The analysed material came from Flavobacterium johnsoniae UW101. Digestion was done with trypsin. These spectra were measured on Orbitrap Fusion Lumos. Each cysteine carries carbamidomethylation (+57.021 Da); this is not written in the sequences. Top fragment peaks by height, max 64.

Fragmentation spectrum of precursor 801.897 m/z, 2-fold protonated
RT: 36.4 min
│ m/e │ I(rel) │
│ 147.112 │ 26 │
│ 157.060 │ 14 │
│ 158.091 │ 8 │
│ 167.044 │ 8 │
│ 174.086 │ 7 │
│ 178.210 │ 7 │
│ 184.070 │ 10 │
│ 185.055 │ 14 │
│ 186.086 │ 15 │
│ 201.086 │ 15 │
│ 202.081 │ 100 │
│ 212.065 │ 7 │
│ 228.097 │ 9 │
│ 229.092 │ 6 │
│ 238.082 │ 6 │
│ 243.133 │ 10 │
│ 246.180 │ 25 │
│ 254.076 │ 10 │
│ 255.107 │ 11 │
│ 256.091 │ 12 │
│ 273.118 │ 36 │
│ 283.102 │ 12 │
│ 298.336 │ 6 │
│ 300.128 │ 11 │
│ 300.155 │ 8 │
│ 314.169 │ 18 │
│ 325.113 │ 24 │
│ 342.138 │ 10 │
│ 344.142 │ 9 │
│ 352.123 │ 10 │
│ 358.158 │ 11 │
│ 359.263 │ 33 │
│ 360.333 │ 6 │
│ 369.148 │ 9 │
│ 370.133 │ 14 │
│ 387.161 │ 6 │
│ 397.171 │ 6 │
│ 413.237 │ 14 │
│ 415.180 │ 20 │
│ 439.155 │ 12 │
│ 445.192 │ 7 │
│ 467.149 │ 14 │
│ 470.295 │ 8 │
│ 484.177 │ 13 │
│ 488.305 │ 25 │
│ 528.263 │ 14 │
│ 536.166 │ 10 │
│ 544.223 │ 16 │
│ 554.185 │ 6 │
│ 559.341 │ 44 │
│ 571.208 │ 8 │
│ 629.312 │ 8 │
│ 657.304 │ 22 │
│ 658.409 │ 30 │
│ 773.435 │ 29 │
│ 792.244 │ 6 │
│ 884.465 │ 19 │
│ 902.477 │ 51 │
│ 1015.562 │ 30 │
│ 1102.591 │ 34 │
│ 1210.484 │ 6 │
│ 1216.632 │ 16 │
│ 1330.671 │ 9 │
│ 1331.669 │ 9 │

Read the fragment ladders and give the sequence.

Precursor (2+) at m/z 801.897: neutral mass 1601.779 Da.

y ladder, read from the C-terminal end, beginning with water plus a proton (19.018):
y1 147.112: +128.094 = K
y2 246.180: +99.068 = V
y3 359.263: +113.083 = L/I
y4 488.305: +129.042 = E
y5 559.341: +71.036 = A
y6 658.409: +99.068 = V
y7 773.435: +115.026 = D
y8 902.477: +129.042 = E
y9 1015.562: +113.085 = L/I
y10 1102.591: +87.029 = S
y11 1216.632: +114.041 = N
y12 1330.671: +114.039 = N
Interval from the last y ion to the full peptide (MH+): 272.12 = a stretch of undetermined residues

b ions, from the N-terminus, starting at a proton (1.007):
b2 202.081: +201.074 = a gap, perhaps N + S
b3 273.118: +71.037 = A
b4 387.161: +114.043 = N

These steps get as far as [201.074 Da]ANNSLEDVAELVK, leaving the gaps open. L = Leu or Ile.

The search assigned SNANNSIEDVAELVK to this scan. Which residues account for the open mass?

201.074 Da is SN, whose residues add up to 201.075.
Peptide mass: 1601.790 Da (calculated).

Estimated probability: 99%
Assignments:
147.112 y_1
246.180 y_2
359.263 y_3
488.305 y_4
559.341 y_5
658.409 y_6
773.435 y_7
902.477 y_8
1015.562 y_9
1102.591 y_10
1216.632 y_11
1330.671 y_12
202.081 b_2
273.118 b_3
387.161 b_4
470.295 y_4-H2O
884.465 y_8-H2O
184.070 b_2-H2O
185.055 b_2-NH3
255.107 b_3-H2O
256.091 b_3-NH3
369.148 b_4-H2O
370.133 b_4-NH3
484.177 b_5-NH3
571.208 b_6-NH3
174.086 a_2
158.091 int(NA-CO)
186.086 int(NA)
201.086 int(AE)
229.092 int(NN)
243.133 int(IE)
300.128 int(NAN)
300.155 int(VAE)
314.169 int(AEL)
344.142 int(EDV)
358.158 int(IED)
413.237 int(VAEL)
415.180 int(EDVA)
445.192 int(SIED)
1331.669 y_12+i